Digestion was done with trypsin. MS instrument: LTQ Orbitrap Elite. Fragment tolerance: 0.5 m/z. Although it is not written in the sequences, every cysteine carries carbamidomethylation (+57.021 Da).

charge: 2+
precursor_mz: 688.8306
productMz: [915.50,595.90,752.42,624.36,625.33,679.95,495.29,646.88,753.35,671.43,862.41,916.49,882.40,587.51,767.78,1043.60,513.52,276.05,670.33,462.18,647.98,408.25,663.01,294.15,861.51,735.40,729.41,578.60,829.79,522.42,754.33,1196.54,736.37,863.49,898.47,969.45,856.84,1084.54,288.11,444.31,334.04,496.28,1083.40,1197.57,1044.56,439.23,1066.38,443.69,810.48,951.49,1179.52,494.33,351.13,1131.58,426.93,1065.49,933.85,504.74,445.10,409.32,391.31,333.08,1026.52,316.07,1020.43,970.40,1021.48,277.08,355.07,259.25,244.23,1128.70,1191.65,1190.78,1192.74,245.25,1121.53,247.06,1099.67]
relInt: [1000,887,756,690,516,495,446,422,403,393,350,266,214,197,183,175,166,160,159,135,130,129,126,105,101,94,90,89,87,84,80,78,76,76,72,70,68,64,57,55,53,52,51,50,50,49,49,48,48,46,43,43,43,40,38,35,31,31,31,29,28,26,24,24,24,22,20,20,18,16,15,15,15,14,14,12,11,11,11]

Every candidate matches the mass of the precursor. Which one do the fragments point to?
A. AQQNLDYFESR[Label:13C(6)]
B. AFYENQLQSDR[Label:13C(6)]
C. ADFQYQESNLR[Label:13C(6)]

Chosen: C (ADFQYQESNLR[Label:13C(6)]). How many b and y ions match? 2 for A, 5 for B and 17 for C.

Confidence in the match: very high
Fragment annotation: {"294.15": "y2", "316.07": "b3-H2O", "334.04": "b3", "391.31": "y3-NH3", "408.25": "y3", "409.32": "y3 isotope", "444.31": "b4-H2O", "462.18": "b4", "495.29": "y4", "496.28": "y4 isotope", "513.52": "y8-H2O 2+", "522.42": "y8 2+", "595.90": "y9 2+", "624.36": "y5", "679.95": "precursor-H2O 2+", "735.40": "y6-NH3 or b6-H2O", "752.42": "y6", "882.40": "b7", "898.47": "y7-NH3", "915.50": "y7", "916.49": "y7 isotope", "951.49": "b8-H2O", "969.45": "b8", "970.40": "b8 isotope", "1026.52": "y8-NH3", "1043.60": "y8", "1044.56": "y8 isotope", "1065.49": "b9-H2O", "1066.38": "b9-NH3", "1083.40": "b9", "1179.52": "b10-NH3", "1196.54": "b10", "1197.57": "b10 isotope"}